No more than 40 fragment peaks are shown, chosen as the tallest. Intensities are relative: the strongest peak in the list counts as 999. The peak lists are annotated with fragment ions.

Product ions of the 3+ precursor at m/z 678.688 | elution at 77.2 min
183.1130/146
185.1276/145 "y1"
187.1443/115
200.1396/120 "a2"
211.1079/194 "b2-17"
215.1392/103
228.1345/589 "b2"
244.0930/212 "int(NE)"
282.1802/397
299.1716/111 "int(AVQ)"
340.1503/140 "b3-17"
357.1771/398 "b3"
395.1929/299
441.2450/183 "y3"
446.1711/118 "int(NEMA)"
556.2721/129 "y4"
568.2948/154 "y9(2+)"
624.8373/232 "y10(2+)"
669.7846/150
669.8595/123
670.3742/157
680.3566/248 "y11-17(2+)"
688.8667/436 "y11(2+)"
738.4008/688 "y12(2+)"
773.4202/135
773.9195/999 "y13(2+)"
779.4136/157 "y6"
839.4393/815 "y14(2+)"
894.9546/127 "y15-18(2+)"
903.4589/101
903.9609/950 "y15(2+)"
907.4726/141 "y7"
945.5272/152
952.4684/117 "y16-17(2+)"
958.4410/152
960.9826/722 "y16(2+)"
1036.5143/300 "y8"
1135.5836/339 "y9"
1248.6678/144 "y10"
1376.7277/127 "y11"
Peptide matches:
1. INEMAVQIVEQSK[+8.0142]DQQR[+10.0083]: 99%
PTMs: a heavy SILAC label on K13 and a heavy SILAC label on R17
Formula: C71[13C]12H142N20[15N]6O30S
Theoretical neutral mass: 2033.0331 Da
Bonds covered: 14 of 16
Organism: Drosophila melanogaster
Residues the ladder does not order: S12-K13

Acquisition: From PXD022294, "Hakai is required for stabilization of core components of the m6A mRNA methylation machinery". The origin of the sample is Drosophila melanogaster. Conditions of this sample: strain: S2R+; material: cells; silac mix: Hakai knockdown (heavy) vs lacZ control knockdown (light), forward. Protease used: trypsin. The fragmentation method was HCD, and the measurements were made on Q Exactive Plus.